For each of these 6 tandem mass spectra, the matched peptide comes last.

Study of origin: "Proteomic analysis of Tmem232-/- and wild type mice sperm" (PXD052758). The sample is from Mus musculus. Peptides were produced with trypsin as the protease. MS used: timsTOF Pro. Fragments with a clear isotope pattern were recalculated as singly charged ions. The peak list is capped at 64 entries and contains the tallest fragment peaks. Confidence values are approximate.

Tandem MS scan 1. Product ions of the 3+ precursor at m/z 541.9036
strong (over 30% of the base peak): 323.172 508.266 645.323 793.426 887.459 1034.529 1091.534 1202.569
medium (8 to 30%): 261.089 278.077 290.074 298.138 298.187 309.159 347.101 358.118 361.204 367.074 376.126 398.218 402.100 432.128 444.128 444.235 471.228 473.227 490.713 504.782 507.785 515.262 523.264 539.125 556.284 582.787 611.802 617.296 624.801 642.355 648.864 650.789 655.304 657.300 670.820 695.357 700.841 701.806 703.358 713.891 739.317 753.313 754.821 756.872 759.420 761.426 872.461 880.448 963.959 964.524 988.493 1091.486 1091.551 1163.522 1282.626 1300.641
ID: ENC[Carbamidomethyl]EGFELHFWR
ID confidence: 99%
Formula: C73H98N20O21S
Mass error: -2.9 ppm
Bond coverage: 6 of 11
Ions assigned: 645.32 y4, 508.27 y3, 1034.53 y7, 887.46 y6, 1202.57 y9-H2O, 323.17 y4++, 1091.53 y8, 361.20 y2, 739.32 y11-NH3++, 376.13 a3, 444.24 y6++

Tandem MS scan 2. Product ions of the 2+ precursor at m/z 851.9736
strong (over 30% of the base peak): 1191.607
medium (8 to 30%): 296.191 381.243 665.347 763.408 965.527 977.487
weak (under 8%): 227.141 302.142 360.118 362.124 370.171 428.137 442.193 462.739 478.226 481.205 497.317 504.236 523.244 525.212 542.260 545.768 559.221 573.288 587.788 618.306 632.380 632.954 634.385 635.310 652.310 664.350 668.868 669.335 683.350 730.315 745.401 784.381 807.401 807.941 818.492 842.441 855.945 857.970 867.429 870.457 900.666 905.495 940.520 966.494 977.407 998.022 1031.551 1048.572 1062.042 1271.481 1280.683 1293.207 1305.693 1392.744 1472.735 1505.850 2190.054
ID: VVISLPETTVTMISGR
ID confidence: 90%
Formula: C74H131N19O24S
Mass error: -0.5 ppm
Bond coverage: 4 of 15
Ions assigned: 1191.61 y11, 965.53 y9, 381.24 b4-H2O, 763.41 y7, 587.79 y11-NH3++, 664.35 y6, 745.40 y7-H2O, 940.52 b9, 302.14 y3-NH3

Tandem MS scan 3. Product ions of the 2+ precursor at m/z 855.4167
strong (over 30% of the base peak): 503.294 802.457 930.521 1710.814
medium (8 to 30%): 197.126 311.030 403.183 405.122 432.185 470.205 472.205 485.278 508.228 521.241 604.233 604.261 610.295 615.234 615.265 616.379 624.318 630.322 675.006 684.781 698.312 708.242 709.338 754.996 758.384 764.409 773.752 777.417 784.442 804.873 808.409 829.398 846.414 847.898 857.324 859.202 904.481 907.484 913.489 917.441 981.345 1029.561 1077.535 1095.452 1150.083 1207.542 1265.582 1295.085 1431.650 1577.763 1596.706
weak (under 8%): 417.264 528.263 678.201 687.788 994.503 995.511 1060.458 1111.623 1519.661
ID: ISDDSDFQWLSQLR
ID confidence: 90%
Formula: C75H112N20O26
Mass error: +7.7 ppm
Bond coverage: 5 of 13
Ions assigned: 802.46 y6, 503.29 y4, 930.52 y7, 913.49 y7-NH3, 616.38 y5, 485.28 y4-H2O, 1207.54 b10, 784.44 y6-H2O, 615.23 b6-H2O, 1596.71 y13, 846.41 p-H2O++

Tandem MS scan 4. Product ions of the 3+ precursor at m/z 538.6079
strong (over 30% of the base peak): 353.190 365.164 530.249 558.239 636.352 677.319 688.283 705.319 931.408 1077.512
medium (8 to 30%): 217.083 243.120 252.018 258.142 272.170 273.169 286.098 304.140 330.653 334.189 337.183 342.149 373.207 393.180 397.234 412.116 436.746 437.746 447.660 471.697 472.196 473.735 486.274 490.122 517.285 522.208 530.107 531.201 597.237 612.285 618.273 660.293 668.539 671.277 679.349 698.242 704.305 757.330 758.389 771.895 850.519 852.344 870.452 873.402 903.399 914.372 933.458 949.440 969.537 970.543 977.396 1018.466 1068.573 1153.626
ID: ASSQSPSPHVQHVPR
ID confidence: 90%
Formula: C68H108N24O22
Mass error: -3.2 ppm
Bond coverage: 6 of 14
Protein: Alpha-N-acetylgalactosaminide alpha-2,6-sialyltransferase 2 (St6galnac2, C0J8I2)
Ions assigned: 636.35 y5, 436.75 y7++, 771.90 y14++, 272.17 y2, 969.54 y8, 1153.63 y10

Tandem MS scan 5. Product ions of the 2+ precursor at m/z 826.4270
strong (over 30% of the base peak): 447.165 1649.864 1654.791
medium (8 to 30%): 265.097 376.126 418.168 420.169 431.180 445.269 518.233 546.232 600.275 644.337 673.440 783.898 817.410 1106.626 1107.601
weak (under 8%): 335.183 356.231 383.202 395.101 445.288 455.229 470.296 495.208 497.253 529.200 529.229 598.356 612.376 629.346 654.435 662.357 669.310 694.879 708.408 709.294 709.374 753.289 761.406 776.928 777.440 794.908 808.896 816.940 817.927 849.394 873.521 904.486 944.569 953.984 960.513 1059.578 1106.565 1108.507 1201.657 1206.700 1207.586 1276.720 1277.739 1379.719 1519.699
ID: C[Carbamidomethyl]SQAVYAAEKVIGAGK
ID confidence: 90%
Formula: C71H118N20O23S
Mass error: -0.3 ppm
Bond coverage: 6 of 15
Protein: Cysteine and glycine-rich protein 1 (Csrp1, P97315)
Ions assigned: 447.17 b4, 1106.63 y11, 546.23 b5, 376.13 b3, 817.41 p-H2O++, 445.27 y5, 529.20 b5-NH3, 470.30 int EKVI, 709.29 b6, 1207.59 b11, 1108.51 b10, 1276.72 y13

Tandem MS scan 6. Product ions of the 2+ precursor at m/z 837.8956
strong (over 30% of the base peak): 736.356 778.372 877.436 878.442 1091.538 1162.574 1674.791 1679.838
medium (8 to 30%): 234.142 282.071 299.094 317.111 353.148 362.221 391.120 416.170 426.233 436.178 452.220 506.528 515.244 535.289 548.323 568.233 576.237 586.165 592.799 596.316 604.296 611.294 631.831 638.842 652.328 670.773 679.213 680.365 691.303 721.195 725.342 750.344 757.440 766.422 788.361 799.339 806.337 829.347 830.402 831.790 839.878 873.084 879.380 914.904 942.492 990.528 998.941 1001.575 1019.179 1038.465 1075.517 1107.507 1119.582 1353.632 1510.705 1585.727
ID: FFC[Carbamidomethyl]TELVENPQYK
ID confidence: 90%
Formula: C77H111N17O23S
Mass error: +0.4 ppm
Bond coverage: 5 of 12
Ions assigned: 1674.79 p, 878.44 y7 isotope, 877.44 y7, 778.37 y6, 1510.71 y12-NH3, 535.29 y4, 990.53 y8, 1119.58 y9